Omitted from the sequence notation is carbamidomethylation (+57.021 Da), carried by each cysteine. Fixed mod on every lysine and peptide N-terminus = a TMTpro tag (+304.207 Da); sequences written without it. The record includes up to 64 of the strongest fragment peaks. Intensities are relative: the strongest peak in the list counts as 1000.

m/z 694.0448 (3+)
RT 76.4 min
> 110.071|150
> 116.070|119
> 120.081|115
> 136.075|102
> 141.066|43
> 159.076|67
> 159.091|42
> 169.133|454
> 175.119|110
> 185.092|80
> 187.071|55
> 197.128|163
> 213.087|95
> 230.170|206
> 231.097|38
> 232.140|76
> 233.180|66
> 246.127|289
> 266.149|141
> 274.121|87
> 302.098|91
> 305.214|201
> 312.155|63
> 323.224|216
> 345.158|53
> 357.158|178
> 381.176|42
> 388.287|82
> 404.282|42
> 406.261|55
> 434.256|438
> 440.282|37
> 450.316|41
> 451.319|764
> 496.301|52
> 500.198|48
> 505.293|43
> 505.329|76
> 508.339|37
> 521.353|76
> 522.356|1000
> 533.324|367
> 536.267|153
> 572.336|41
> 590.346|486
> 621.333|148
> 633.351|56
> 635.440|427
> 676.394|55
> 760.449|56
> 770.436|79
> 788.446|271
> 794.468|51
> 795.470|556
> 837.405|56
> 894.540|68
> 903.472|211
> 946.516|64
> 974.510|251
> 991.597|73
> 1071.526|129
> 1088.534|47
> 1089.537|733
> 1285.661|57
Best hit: EVGPTN[Deamidated]ADPVCLAK, very high
Elemental formula: C78[13C]14H152N18[15N]4O29S
Calculated monoisotopic mass: 2079.1167 Da
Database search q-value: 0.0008
Protein match: Ceruloplasmin (CP, P00450)
Protein positions: 524-537
Organism: Homo sapiens
Precursor neutral mass: 2079.113 Da
Annotation:
> 110.071|150 "?"
> 116.070|119 "?"
> 120.081|115 "?"
> 136.075|102 "?"
> 141.066|43 "?"
> 159.076|67 "internal N[Deamidated]A-CO"
> 159.091|42 "?"
> 169.133|454 "internal PV-CO"
> 175.119|110 "?"
> 185.092|80 "internal DP-CO"
> 187.071|55 "internal N[Deamidated]A"
> 197.128|163 "internal PV"
> 213.087|95 "internal DP"
> 230.170|206 "?"
> 231.097|38 "?"
> 232.140|76 "?"
> 233.180|66 "?"
> 246.127|289 "internal CL-CO"
> 266.149|141 "?"
> 274.121|87 "internal CL"
> 302.098|91 "internal N[Deamidated]AD"
> 305.214|201 "tag ion"
> 312.155|63 "internal DPV"
> 323.224|216 "?"
> 345.158|53 "internal CLA"
> 357.158|178 "internal PVC"
> 381.176|42 "?"
> 388.287|82 "?"
> 404.282|42 "?"
> 406.261|55 "a1"
> 434.256|438 "b1"
> 440.282|37 "?"
> 450.316|41 "?"
> 451.319|764 "y1"
> 496.301|52 "y6++"
> 500.198|48 "internal PTN[Deamidated]AD"
> 505.293|43 "?"
> 505.329|76 "a2"
> 508.339|37 "?"
> 521.353|76 "?"
> 522.356|1000 "y2"
> 533.324|367 "b2"
> 536.267|153 "?"
> 572.336|41 "b3-H2O"
> 590.346|486 "b3"
> 621.333|148 "?"
> 633.351|56 "?"
> 635.440|427 "y3"
> 676.394|55 "?"
> 760.449|56 "a5"
> 770.436|79 "b5-H2O"
> 788.446|271 "b5"
> 794.468|51 "?"
> 795.470|556 "y4"
> 837.405|56 "?"
> 894.540|68 "y5"
> 903.472|211 "b6"
> 946.516|64 "a7"
> 974.510|251 "b7"
> 991.597|73 "y6"
> 1071.526|129 "b8-H2O"
> 1088.534|47 "?"
> 1089.537|733 "b8"
> 1285.661|57 "b10"

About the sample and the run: This one is from Homo sapiens. Protease used: trypsin. Mass spectrometer Orbitrap Exploris 480, fragmentation HCD.